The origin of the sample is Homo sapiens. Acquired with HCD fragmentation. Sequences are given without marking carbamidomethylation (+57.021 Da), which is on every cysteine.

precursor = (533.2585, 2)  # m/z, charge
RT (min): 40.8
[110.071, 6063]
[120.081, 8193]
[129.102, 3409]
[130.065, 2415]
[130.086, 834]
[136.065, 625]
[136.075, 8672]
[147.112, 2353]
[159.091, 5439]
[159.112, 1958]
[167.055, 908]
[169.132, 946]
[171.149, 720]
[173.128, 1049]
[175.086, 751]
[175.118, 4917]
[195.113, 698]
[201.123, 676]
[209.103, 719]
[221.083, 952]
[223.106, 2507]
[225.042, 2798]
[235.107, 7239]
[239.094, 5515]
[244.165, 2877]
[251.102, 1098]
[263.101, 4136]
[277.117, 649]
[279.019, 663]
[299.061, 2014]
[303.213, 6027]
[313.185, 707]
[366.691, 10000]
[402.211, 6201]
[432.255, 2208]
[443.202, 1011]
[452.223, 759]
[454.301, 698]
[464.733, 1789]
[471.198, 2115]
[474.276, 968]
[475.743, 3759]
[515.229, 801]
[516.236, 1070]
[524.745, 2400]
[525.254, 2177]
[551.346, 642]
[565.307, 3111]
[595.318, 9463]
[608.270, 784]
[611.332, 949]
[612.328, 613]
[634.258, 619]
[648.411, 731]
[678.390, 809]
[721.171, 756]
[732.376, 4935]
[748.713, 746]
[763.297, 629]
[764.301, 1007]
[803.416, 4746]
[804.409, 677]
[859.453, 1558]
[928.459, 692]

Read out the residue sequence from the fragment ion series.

Precursor m/z 533.2585 at 2+ works out to 1064.502 Da neutral mass.

From the C-terminus, the y series, with water plus one proton (19.018) as its origin:
y1 175.118: +156.100 = R
y2 303.213: +128.095 = K
y3 432.255: +129.042 = E
y4 595.318: +163.063 = Y
y5 732.376: +137.058 = H
y6 803.416: +71.040 = A
Remaining mass between the last y ion and MH+: 262.09 = maybe D + F, or M + M; order not shown

b series, reading in from the N-terminus, initial value a proton (1.007):
b2 263.101: +262.094 = maybe D + F, or M + M; order not shown
b4 471.198: +208.097 = maybe A + H; order not shown
b5 634.258: +163.060 = Y
b6 763.297: +129.039 = E
From the last b ion up to MH+ less water: 284.20 = maybe K + R; order not shown

Partial sequence: (262.094 Da)AHYEKR.

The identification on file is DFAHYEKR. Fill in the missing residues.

262.094: DF, 262.095 by calculation
Total: 1064.504 Da calculated, 1064.502 Da from the precursor.

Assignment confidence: 99%
Peak assignments: 110.071 = imm H | 120.081 = imm F | 136.075 = imm Y | 175.118 = y1 | 209.103 = int AH | 235.107 = a2 | 263.101 = b2 | 303.213 = y2 | 366.691 = y5(2+) | 402.211 = y6(2+) | 432.255 = y3 | 443.202 = a4 | 471.198 = b4 | 475.743 = y7(2+) | 524.745 = parent-NH3(2+) | 595.318 = y4 | 634.258 = b5 | 732.376 = y5 | 763.297 = b6 | 803.416 = y6